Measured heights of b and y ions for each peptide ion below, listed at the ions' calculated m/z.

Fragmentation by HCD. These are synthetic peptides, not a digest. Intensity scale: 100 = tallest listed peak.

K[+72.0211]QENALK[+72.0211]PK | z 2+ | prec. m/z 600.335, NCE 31
147.113 / 63 "y1", 244.166 / 100 "y2", 329.182 / 34 "b2", 436.248 / 6 "y7^2", 444.282 / 25 "y3"
458.225 / 18 "b3", 527.282 / 7 "b8^2", 557.366 / 45 "y4", 572.267 / 19 "b4", 628.403 / 1 "y5"
643.305 / 16 "b5", 742.446 / 19 "y6", 756.389 / 31 "b6", 871.488 / 54 "y7", 999.547 / 9 "y8"

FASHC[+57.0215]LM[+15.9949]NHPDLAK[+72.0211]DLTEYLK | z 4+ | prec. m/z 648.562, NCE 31
147.113 / 51 "y1", 219.113 / 16 "b2", 260.197 / 25 "y2", 306.145 / 1 "b3", 327.179 / 12 "y5^2"
372.157 / 3 "b9^3", 383.721 / 1 "y6^2", 423.260 / 26 "y3", 443.204 / 6 "b4", 489.202 / 1 "b8^2"
493.264 / 2 "y12^3", 541.292 / 18 "y8^2", 552.303 / 32 "y4", 633.353 / 5 "y10^2", 653.350 / 100 "y5"
755.832 / 1 "b13^2", 766.435 / 18 "y6", 807.922 / 2 "y13^2", 864.944 / 1 "y14^2", 881.461 / 53 "y7"
913.403 / 2 "b15^2", 938.461 / 1 "y15^2", 1081.578 / 3 "y8", 1265.699 / 2 "y10"

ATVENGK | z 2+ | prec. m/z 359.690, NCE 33
147.113 / 100 "y1", 204.134 / 41 "y2", 272.160 / 12 "b3", 324.172 / 14 "y6^2", 401.203 / 11 "b4"
647.336 / 8 "y6"

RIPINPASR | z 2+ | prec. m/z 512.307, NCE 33
175.119 / 48 "y1", 262.151 / 2 "y2", 270.192 / 18 "b2", 297.690 / 4 "b5^2", 346.216 / 6 "b6^2"
377.714 / 16 "y7^2", 381.735 / 2 "b7^2", 425.251 / 3 "b8^2", 430.241 / 9 "y4", 434.256 / 2 "y8^2"
480.329 / 8 "b4", 544.284 / 14 "y5", 594.372 / 58 "b5", 657.368 / 5 "y6", 754.421 / 100 "y7"
762.462 / 13 "b7", 849.494 / 22 "b8", 867.505 / 51 "y8"

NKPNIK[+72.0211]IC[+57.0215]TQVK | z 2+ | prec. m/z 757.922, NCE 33
147.113 / 100 "y1", 243.145 / 55 "b2", 246.181 / 45 "y2", 475.287 / 20 "y4", 880.525 / 23 "b7"

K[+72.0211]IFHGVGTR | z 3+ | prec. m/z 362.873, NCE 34
175.119 / 39 "y1", 276.167 / 3 "y2", 299.671 / 8 "b4^2", 313.672 / 64 "y6^2", 314.207 / 8 "b2"
333.188 / 29 "y3", 387.206 / 6 "y7^2", 432.257 / 18 "y4", 461.276 / 5 "b3", 489.278 / 100 "y5"
626.337 / 22 "y6", 773.405 / 5 "y7"

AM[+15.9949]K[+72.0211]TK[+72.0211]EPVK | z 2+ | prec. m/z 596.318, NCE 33
147.113 / 19 "y1", 219.080 / 16 "b2", 246.181 / 4 "y2", 343.234 / 50 "y3", 419.196 / 13 "b3"
425.205 / 1 "b6^2", 472.277 / 12 "y4", 487.282 / 10 "y7^2", 520.244 / 3 "b4", 560.800 / 11 "y8^2"
672.393 / 26 "y5", 720.360 / 2 "b5", 773.440 / 71 "y6", 849.402 / 4 "b6", 973.556 / 100 "y7"
1045.523 / 1 "b8", 1120.592 / 1 "y8"

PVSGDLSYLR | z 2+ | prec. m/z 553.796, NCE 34
175.119 / 11 "y1", 197.128 / 17 "b2", 284.160 / 4 "b3", 288.203 / 3 "y2", 341.182 / 1 "b4"
412.219 / 1 "y7^2", 451.266 / 2 "y3", 456.209 / 2 "b5", 538.298 / 6 "y4", 651.382 / 23 "y5"
766.409 / 4 "y6", 823.431 / 12 "y7", 910.463 / 100 "y8", 1009.531 / 29 "y9"

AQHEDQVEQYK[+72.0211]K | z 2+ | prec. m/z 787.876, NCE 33
147.113 / 26 "y1", 200.103 / 13 "b2", 337.162 / 42 "b3", 347.229 / 68 "y2", 355.149 / 1 "b6^2"
404.683 / 1 "b7^2", 466.204 / 19 "b4", 469.204 / 3 "b8^2", 510.292 / 33 "y3", 533.233 / 2 "b9^2"
581.231 / 13 "b5", 638.351 / 19 "y4", 688.328 / 100 "y10^2", 709.290 / 24 "b6", 752.357 / 2 "y11^2"
767.393 / 29 "y5", 808.358 / 26 "b7", 866.462 / 15 "y6", 937.401 / 21 "b8", 994.520 / 14 "y7"
1065.460 / 27 "b9", 1109.547 / 45 "y8", 1228.523 / 20 "b10", 1238.590 / 47 "y9", 1375.649 / 33 "y10"
1428.639 / 5 "b11"